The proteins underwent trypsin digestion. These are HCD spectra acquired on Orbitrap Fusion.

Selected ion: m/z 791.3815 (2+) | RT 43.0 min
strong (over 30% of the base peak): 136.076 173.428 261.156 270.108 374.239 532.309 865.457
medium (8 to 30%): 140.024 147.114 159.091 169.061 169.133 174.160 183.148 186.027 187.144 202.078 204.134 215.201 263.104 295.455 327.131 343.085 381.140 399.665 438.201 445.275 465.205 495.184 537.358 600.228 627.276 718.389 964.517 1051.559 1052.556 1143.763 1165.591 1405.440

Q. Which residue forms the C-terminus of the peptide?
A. Lysine, K.

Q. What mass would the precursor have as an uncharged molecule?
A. Mass (neutral) 1580.748 Da, computed as (m/z − 1.00728) × 2.

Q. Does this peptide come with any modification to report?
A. No modifications to list.

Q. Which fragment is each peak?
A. y1 147.114; y2 204.134; y3 261.156; y4 374.239; y5 445.275; y6 532.309; y7 718.389; y8 865.457; y9 964.517; y10 1051.559; y11 1165.591; b2-H2O 169.061; b3-H2O 270.108; b6-H2O 600.228; Imm-W 159.091; y10 13C 1052.556

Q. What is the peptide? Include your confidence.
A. EGTENSVFWSALGGK
Estimated confidence: high, 99%

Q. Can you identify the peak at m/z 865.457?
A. m/z: 865.457 | Ion: y8 | Description: the last 8 residues (FWSALGGK), charge 1+

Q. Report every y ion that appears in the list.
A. y1, y2, y3, y4, y5, y6, y7, y8, y9, y10 and y11.

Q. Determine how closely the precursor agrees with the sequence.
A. +0.9 ppm, based on a calculated m/z of 791.3808.